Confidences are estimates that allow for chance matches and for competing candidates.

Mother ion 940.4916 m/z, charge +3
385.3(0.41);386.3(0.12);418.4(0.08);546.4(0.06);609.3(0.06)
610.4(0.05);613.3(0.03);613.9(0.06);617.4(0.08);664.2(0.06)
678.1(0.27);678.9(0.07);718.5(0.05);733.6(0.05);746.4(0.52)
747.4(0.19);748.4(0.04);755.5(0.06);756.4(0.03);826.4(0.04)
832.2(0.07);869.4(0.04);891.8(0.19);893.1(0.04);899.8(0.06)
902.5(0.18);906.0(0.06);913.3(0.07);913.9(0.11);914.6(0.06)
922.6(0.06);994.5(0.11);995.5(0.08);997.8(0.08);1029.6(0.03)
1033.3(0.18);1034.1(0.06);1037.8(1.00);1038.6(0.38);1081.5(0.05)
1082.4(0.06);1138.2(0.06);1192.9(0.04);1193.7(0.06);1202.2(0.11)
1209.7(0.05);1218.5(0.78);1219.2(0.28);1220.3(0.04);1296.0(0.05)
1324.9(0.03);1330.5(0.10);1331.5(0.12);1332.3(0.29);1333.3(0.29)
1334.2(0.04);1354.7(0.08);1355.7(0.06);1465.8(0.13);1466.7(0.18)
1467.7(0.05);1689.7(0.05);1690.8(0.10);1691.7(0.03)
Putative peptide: [TMTpro]-LQAEPRPEEPPNYPAAPASDPLR, probability 99%
Error: -1.6 ppm; Matched intensity: 55%; Cleavages seen: 11 of 22; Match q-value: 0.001; Measured neutral mass: 2818.453 Da
Fragment ions: 1037.8 y19^2+, 1218.5 b20^2+, 746.4 b4, 385.3 y3, 678.1 b9^2+, 747.4 b4 isotope, 1033.3 b16^2+, 1465.8 y14, 386.3 y3 isotope, 913.9 b13^2+, 994.5 y10, 995.5 y10 isotope, 997.8 b15^2+, 418.4 b1, 617.4 b3, 1354.7 b9, 832.2 b12^2+, 546.4 b2, 1355.7 b9 isotope, 755.5 y7, 733.6 y14^2+, 718.5 a4, 756.4 y7 isotope, 613.3 b8^2+

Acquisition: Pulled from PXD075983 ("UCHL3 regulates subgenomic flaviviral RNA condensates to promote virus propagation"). The specimen is from Homo sapiens. Sample conditions: strain: HEK293; material: streptavidin pulldown of cell lysate; extract: biotinylated proteins (BASU proximity labelling, streptavidin enrichment); mixed conditions: ZIKV sfRNA-BoxB or control RNA motif, Zika virus or mock infection. Digestion was done with trypsin. Acquisition details: instrument Q Exactive HF, fragmentation CID. Fragment m/z values are accurate only to about 0.5.